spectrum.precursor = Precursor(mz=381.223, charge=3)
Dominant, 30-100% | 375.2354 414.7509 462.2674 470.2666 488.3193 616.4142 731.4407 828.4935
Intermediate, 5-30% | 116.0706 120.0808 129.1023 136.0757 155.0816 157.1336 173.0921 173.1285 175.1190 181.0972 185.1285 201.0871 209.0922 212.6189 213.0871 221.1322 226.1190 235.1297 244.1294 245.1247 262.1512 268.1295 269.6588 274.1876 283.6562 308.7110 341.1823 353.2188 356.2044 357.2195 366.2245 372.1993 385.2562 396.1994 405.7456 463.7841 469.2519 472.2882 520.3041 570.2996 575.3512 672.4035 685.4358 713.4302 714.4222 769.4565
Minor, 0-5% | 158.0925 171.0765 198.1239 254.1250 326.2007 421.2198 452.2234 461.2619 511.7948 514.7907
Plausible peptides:
- IAEPN(+0.98)KLTVR (99%)
Molecular formula: C50H88N14O16
Explained intensity: 58%
Cleavages seen: 9 of 9
Protein: Sushi repeat-containing protein SRPX (SRPX, P78539)
Precursor neutral mass: 1140.647 Da
Order not fixed by the main ion series: none
Marked peaks:
157.1336  a2
158.0925  y1-NH3
173.0921  AE-CO internal
175.1190  y1
185.1285  b2
201.0871  AE internal
213.0871  PN(+0.98) internal
244.1294  N(+0.98)K internal
274.1876  y2
308.7110  y5^2
341.1823  PN(+0.98)K internal
366.2245  y6^2
375.2354  y3
405.7456  y7-H2O^2
414.7509  y7^2
470.2666  y8-H2O^2
488.3193  y4
514.7907  y9^2
616.4142  y5
713.4302  y6-H2O
731.4407  y6
828.4935  y7

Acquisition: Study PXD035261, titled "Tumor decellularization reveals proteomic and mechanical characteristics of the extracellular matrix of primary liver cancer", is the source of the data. Sample origin: Homo sapiens. Digestion was done with trypsin. MS2 spectra: HCD, acquired on Orbitrap Fusion Lumos.